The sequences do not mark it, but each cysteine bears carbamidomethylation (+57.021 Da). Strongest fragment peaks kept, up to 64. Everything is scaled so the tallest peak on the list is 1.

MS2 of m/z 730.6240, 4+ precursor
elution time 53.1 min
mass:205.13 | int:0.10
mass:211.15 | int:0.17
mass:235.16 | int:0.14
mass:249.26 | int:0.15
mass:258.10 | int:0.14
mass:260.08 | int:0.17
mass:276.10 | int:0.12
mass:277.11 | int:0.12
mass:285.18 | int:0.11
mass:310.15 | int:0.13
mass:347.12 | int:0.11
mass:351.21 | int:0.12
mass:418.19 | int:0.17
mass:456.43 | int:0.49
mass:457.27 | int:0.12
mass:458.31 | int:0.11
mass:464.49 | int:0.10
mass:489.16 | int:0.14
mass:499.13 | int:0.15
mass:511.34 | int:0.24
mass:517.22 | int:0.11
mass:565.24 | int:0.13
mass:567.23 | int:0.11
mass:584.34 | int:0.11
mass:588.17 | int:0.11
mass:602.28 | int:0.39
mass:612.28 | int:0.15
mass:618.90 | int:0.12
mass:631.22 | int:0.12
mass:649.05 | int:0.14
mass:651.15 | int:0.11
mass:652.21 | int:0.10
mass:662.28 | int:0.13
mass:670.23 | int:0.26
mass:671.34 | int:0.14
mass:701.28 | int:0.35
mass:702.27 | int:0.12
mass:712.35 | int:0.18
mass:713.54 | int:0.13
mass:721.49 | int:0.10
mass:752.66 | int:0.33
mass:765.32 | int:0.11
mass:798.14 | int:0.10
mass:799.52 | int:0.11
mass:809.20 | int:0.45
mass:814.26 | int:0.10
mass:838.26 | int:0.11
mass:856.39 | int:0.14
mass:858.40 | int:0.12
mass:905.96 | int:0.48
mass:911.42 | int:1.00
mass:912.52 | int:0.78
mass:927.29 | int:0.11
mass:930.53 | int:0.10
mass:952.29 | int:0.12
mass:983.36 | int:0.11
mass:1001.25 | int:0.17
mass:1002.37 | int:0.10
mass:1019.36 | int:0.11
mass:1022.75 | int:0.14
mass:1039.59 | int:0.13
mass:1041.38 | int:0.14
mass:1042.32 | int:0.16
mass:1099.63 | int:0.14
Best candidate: HPNSFSWANYVLYQGIDEKPLIAEK
Match confidence: high
Modified residues: none
Formula: C136H199N33O39
Mass error: +2.3 ppm
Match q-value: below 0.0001
Taxon: Bacillus subtilis
Measured neutral mass: 2918.467 Da
Residues whose order the peaks leave open: H1-P2, N3-W7, A8-N9, Y10-V11, Y13-I16, D17-I22, E24-K25
Explained peaks:
235.16	b2
258.10	y2-H2O
276.10	y2
347.12	y3
565.24	b5-H2O
670.23	y6 or b6
752.66	y13 2+
809.20	y14 2+
838.26	b7-H2O
856.39	b7
858.40	y15 2+ or b22 3+
927.29	b8 or y8
1041.38	b9
1042.32	y9

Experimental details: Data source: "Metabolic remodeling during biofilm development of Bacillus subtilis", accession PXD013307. The biological source of the sample is Bacillus subtilis subsp. subtilis NCIB 3610 = ATCC 6051 = DSM 10. The sample: strain: NCIB 3610; material: pellicle biofilm cells; time: 28 h. The digesting enzyme was trypsin. Fragmentation method: HCD. The fragment scans are low resolution (about ±0.5 m/z).